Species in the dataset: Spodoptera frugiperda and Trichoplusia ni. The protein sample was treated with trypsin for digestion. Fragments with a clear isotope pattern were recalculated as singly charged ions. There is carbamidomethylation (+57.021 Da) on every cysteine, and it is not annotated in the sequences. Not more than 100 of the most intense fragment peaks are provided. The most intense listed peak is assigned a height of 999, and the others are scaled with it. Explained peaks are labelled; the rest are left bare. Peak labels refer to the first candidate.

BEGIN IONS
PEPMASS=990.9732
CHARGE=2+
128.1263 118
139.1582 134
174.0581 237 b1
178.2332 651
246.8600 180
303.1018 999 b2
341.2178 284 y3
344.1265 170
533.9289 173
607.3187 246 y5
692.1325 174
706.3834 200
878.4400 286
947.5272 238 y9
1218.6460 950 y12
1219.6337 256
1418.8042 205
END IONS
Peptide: (+42.01)-MEMETVGDVGLGLHEPPK
Certainty: fairly high, 90%
Modifications: acetylation on the N-terminus | Chemical formula: C85H137N21O29S2 | Calculated mass: 1979.9332 Da | Precursor error: -0.7 ppm | Backbone bonds with an ion: 6 of 17 | Residues the ladder does not order: M3-V6, G7-V9, G10-L13, H14-E15, P16-K18